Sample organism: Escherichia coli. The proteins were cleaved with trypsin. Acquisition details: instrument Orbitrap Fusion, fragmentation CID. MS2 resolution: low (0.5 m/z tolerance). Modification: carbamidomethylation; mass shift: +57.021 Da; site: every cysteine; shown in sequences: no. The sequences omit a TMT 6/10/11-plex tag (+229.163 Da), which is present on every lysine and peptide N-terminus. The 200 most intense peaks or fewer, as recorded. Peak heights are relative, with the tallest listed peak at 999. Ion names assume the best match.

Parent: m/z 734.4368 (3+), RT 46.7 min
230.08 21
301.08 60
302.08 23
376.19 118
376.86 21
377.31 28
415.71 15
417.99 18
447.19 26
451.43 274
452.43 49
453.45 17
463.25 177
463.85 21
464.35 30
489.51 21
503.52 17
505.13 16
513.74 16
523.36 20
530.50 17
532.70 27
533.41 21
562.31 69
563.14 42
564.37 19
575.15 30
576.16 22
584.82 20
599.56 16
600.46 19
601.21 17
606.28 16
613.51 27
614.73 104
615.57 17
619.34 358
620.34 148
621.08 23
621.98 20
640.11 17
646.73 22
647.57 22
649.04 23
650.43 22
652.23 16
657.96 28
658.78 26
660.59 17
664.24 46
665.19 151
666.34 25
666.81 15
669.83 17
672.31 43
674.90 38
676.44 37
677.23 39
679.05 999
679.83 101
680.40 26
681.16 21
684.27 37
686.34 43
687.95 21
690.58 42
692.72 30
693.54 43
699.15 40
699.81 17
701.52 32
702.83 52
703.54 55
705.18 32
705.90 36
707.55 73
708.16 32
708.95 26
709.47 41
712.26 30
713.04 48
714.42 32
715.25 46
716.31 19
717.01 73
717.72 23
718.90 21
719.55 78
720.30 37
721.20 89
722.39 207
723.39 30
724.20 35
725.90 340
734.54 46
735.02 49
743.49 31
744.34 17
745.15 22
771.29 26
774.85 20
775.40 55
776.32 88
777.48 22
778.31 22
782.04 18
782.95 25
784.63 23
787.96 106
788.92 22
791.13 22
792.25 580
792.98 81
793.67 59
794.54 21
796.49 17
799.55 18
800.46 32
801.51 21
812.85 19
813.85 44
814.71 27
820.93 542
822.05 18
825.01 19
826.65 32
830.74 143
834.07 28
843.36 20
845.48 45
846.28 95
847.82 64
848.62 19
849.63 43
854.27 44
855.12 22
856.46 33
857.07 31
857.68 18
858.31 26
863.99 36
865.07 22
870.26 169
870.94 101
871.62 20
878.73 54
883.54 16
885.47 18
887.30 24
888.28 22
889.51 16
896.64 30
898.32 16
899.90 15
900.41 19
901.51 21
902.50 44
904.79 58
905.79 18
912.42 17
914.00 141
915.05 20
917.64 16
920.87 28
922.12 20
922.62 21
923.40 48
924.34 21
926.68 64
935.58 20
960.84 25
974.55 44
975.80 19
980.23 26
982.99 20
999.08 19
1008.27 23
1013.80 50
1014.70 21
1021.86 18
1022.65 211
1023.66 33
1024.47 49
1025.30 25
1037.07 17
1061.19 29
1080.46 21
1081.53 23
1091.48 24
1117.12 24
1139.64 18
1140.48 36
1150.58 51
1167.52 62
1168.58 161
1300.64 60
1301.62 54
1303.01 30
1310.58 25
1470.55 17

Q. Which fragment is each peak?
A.
376.19: y1 +K
463.25: y2 +S
562.31: y3 +V
619.34: y4 +G
845.48: y6 +IL
974.55: y7 +E
1300.64: y9 +YY
301.08: b1 +A
901.51: b4 +KQD
451.43: b4++
614.73: b6++ +YY
679.05: b7++ +E
792.25: b9++ +IL
820.93: b10++ +G
870.26: b11++ +V
914.00: b12++ +S
620.34: y4 isotope
1301.62: y9 isotope

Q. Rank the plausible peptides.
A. AKQDYYEILGVSK
Confidence in the match: firm

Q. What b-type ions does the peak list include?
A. b1, b4, b6, b7, b9, b10, b11 and b12.